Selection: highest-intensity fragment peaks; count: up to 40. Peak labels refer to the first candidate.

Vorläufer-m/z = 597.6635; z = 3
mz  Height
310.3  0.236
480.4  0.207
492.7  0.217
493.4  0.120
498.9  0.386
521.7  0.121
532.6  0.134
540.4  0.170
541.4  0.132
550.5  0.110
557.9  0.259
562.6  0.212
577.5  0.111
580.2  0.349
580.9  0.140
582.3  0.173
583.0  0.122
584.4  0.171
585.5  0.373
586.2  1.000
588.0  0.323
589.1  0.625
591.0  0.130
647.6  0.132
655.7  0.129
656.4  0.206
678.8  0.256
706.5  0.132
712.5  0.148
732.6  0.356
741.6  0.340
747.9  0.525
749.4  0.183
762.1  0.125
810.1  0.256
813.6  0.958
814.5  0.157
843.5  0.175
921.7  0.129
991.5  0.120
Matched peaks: 310.3 is y2, 480.4 is y4, 521.7 is b9++, 540.4 is y10++, 550.5 is b10++, 584.4 is b5, 591.0 is b11-H2O++, 647.6 is b12-H2O++, 656.4 is b12++, 712.5 is b6, 732.6 is b14-H2O++ or y7-NH3, 741.6 is b14++, 813.6 is b7, 814.5 is b7 M+1
Peptide matches:
  RVQTVQTDNGVIGIYK - high, 90%
Modifications: none
Chemical formula: C78H131N23O25
Monoisotopic mass: 1789.9686 Da
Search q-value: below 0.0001
Order not shown by the fragments: R1-V5, D8-N9, V11-I12, G13-I14, Y15-K16

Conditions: The study's record names Bathymodiolus thermophilus and Bathymodiolus azoricus. Sample details: material: gill tissue. The proteins were cleaved with trypsin. Fragment tolerance: 0.5 m/z.